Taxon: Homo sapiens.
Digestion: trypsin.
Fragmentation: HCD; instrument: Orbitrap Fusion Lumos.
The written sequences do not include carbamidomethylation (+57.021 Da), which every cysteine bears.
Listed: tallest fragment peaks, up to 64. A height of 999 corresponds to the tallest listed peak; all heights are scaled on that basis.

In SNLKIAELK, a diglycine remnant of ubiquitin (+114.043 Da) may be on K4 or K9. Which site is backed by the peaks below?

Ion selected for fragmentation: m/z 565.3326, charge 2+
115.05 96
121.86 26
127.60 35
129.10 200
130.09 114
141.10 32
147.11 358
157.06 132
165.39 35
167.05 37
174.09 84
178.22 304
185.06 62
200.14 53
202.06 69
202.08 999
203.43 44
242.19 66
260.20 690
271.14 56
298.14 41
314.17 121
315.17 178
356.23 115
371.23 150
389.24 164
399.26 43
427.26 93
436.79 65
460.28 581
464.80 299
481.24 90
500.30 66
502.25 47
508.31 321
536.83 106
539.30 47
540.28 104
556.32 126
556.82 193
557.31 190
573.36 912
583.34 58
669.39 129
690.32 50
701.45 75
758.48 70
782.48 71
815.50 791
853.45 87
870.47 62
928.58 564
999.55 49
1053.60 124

A fit to y2 at 260.20, y4 at 460.28 and y5 at 573.36 is obtained with K4 and not with K9. Modified at K4: SNLK(gg)IAELK.

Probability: 99%
Fragment annotation: 202.08 -> b2, 573.36 -> y5, 815.50 -> y6, 260.20 -> y2, 460.28 -> y4, 928.58 -> y7, 147.11 -> y1, 464.80 -> y7++, 129.10 -> y1-H2O, 556.82 -> p-NH3++, 557.31 -> b4, 315.17 -> b3, 389.24 -> y3, 371.23 -> y3-H2O, 556.32 -> p-H2O++, 314.17 -> internal IAE, 356.23 -> internal LK(gg), 130.09 -> y1-NH3, 540.28 -> b4-NH3, 853.45 -> b7-NH3, 174.09 -> a2, 242.19 -> y2-H2O, 185.06 -> b2-NH3, 870.47 -> b7, 539.30 -> b4-H2O, 298.14 -> b3-NH3